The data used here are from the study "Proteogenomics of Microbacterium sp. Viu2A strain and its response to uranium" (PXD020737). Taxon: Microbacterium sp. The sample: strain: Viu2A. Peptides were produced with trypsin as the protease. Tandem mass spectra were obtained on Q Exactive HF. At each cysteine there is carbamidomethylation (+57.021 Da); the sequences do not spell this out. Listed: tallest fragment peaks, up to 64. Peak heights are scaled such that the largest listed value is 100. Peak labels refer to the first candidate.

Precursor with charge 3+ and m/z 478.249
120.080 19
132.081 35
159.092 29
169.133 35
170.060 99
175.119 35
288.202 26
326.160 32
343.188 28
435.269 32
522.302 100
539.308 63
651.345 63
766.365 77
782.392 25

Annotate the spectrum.
175.119 → y(1)
288.202 → y(2)
435.269 → y(3)
522.302 → y(4)
651.345 → y(5)
766.365 → y(6)
343.188 → b(2)
539.308 → b(4)
782.392 → b(6)
326.160 → b(2)-NH3
120.080 → Imm-F
159.092 → Imm-W

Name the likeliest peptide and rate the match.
{"WRPVQDESFLR": "99%"}

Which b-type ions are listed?
b2, b4 and b6.

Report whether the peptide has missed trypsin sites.
No, none.

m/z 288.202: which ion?
The peak at m/z 288.202 comes from y(2), that is, the last 2 residues (LR), charge 1+.